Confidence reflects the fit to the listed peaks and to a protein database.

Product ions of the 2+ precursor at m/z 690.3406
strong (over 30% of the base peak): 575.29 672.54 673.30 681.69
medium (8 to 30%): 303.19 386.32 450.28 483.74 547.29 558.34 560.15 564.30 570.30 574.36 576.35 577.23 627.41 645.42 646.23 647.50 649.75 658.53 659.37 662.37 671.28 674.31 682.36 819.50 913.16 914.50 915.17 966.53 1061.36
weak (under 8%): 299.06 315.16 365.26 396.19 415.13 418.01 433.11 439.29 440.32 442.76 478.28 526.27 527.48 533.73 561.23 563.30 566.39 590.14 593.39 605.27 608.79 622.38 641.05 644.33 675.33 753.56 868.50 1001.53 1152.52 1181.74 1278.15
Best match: LNSVM[+15.9949]QQLM[+15.9949]QR (confidence 0.98)
Modifications: oxidation on M5 and oxidation on M9
Calculated mass: 1378.6697 Da
Matched intensity: 21%
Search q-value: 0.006
Taxon: Bacillus subtilis
Observed mass: 1378.667 Da
Stretches of unproven order: L1-N2, Q10-R11
Peak assignments:
* 303.19 = y2
* 450.28 = y3
* 563.30 = y4
* 819.50 = y6
* 966.53 = y7
* 483.74 = y7²⁺
* 1152.52 = y9
* 315.16 = b3
* 433.11 = y3-NH3
* 396.19 = b4-H2O
* 671.28 = b6-H2O
* 386.32 = a4
* 681.69 = p-H2O²⁺

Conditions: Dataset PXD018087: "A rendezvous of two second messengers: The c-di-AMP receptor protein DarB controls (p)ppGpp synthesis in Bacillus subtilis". The sample is from Bacillus subtilis subsp. subtilis str. 168. Recorded for this sample: strain: 168; material: affinity pull-down eluate; extract: SDS-PAGE gel band, in-gel trypsin digest. Enzyme: trypsin. The peptide ions were fragmented by CID. Fragment m/z values are accurate only to about 0.5.